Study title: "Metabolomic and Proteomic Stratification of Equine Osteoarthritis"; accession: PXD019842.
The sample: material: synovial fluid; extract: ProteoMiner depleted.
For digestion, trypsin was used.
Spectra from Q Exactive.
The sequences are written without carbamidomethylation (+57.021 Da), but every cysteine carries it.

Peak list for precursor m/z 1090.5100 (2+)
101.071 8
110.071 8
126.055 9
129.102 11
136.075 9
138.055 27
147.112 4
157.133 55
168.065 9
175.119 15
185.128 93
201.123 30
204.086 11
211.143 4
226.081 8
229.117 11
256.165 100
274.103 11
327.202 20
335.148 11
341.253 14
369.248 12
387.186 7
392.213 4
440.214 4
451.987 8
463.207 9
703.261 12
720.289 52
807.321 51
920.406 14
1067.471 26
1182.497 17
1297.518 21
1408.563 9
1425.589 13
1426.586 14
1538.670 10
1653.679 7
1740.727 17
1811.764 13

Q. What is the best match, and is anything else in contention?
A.
1. AIAIASDLQDDFISPCGACR (confidence 0.99)

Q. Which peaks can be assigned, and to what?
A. 175.119 is y_1, 335.148 is y_2, 463.207 is y_4, 720.289 is y_6, 807.321 is y_7, 920.406 is y_8, 1067.471 is y_9, 1182.497 is y_10, 1297.518 is y_11, 1425.589 is y_12, 1538.670 is y_13, 1740.727 is y_15, 1811.764 is y_16, 185.128 is b_2, 256.165 is b_3, 369.248 is b_4, 703.261 is y_6-17, 1408.563 is y_12-17, 157.133 is a_2, 341.253 is a_4, 201.123 is int. IS, 229.117 is int. DL, 274.103 is int. ASD, 387.186 is int. IASD, 101.071 is immonium Q, 1426.586 is y_12 isotope